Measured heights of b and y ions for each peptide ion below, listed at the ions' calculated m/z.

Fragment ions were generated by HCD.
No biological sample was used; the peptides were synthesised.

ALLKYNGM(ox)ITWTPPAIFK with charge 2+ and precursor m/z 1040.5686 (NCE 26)
147.113 9 y1
185.128 7 b2
294.181 14 y2
407.265 9 y3
426.307 9 b4
589.371 8 b5
672.408 100 y6
773.456 24 y7
891.966 23 y15²⁺
948.508 16 y16²⁺
959.535 12 y8
1020.555 6 b9
1060.583 22 y9
1121.602 10 b10
1173.667 12 y10
1377.724 9 y12
1408.729 55 b12
1491.766 26 y13
1654.830 21 y14
1673.872 7 b15

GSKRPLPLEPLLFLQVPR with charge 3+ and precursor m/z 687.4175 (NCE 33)
145.061 1 b2
175.119 10 y1
186.124 1 y3²⁺
272.172 23 y2
306.695 2 y5²⁺
320.200 3 b6²⁺
368.727 11 b7²⁺
371.240 14 y3
380.229 1 y6²⁺
425.269 18 b8²⁺
429.257 7 b4
489.790 31 b9²⁺
499.299 34 y4
538.317 40 b10²⁺
541.840 23 y9²⁺
594.859 28 b11²⁺
612.383 49 y5
639.394 20 b6
651.401 15 b12²⁺
724.935 7 b13²⁺
736.446 3 b7
759.451 100 y6
781.477 3 b14²⁺
849.531 18 b8
872.535 67 y7
895.040 1 b16²⁺
978.573 75 b9
985.619 16 y8
1075.626 1 b10
1082.672 48 y9
1188.710 7 b11
1211.715 4 y10
1301.794 4 b12

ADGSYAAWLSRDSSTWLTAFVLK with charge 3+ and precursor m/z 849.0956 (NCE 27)
147.113 23 y1
187.071 11 b2
244.093 9 b3
260.197 20 y2
331.125 6 b4
359.265 5 y3
506.334 9 y4
565.225 7 b6
626.850 7 y11²⁺
636.262 6 b7
678.419 33 y6
762.414 13 y13²⁺
791.503 28 y7
805.930 35 y14²⁺
862.473 55 y15²⁺
955.512 76 y16²⁺
977.582 25 y8
991.031 100 y17²⁺
1026.549 83 y18²⁺
1108.081 48 y19²⁺
1151.597 21 y20²⁺
1165.662 12 y10
1180.108 30 y21²⁺
1237.621 15 y22²⁺
1252.694 11 y11
1568.698 6 b15

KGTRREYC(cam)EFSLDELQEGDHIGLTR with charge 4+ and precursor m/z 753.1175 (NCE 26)
175.119 26 y1
276.167 6 y2
348.711 34 y6²⁺
434.735 29 y8²⁺
446.272 72 y4
499.257 21 y9²⁺
548.260 14 b13³⁺
559.356 41 y5
563.286 12 y10²⁺
590.780 13 b9²⁺
591.274 17 b14³⁺
619.828 22 y11²⁺
628.969 7 b15³⁺
671.655 9 b16³⁺
684.349 16 y12²⁺
696.415 18 y6
707.830 8 b11²⁺
714.669 8 b17³⁺
741.863 15 y13²⁺
764.372 9 b12²⁺
811.442 16 y7
817.705 40 b20³⁺
821.886 61 b13²⁺
855.399 34 b21³⁺
868.464 35 y8
886.407 100 b14²⁺
915.455 11 y16²⁺
942.949 60 b15²⁺
997.506 42 y9
1006.978 22 b16²⁺
1071.500 17 b17²⁺
1125.565 13 y10
1157.524 30 b19²⁺

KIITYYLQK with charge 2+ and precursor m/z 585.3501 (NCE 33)
147.113 14 y1
242.186 14 b2
275.171 20 y2
355.270 10 b3
388.255 23 y3
456.318 3 b4
551.319 22 y4
619.381 8 b5
714.382 20 y5
782.445 18 b6
815.430 52 y6
895.529 11 b7
928.514 100 y7
1023.587 4 b8
1041.598 34 y8

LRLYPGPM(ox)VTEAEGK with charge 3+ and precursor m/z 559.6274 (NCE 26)
147.113 2 y1
204.134 15 y2
267.132 1 y5²⁺
270.192 3 b2
273.674 1 b4²⁺
317.656 3 y6²⁺
322.200 3 b5²⁺
333.177 3 y3
350.711 8 b6²⁺
367.190 3 y7²⁺
383.277 3 b3
399.237 21 b7²⁺
404.214 11 y4
440.708 1 y8²⁺
472.755 46 b8²⁺
489.234 100 y9²⁺
517.745 1 y10²⁺
522.289 12 b9²⁺
533.257 17 y5
546.340 62 b4
566.271 59 y11²⁺
572.813 8 b10²⁺
634.304 56 y6
637.334 3 b11²⁺
643.393 2 b5
647.803 2 y12²⁺
672.853 2 b12²⁺
700.414 99 b6
733.373 45 y7
737.374 2 b13²⁺
765.885 1 b14²⁺
782.395 1 y14²⁺
797.467 1 b7
880.408 15 y8
944.502 14 b8
977.461 5 y9
1034.482 6 y10
1043.571 2 b9
1131.535 1 y11
1273.661 1 b11

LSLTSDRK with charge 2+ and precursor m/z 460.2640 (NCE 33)
147.113 99 y1
201.123 45 b2
303.214 68 y2
303.664 10 y5²⁺
360.206 17 y6²⁺
403.722 29 y7²⁺
418.241 4 y3
505.273 39 y4
606.321 100 y5
719.405 56 y6
806.437 63 y7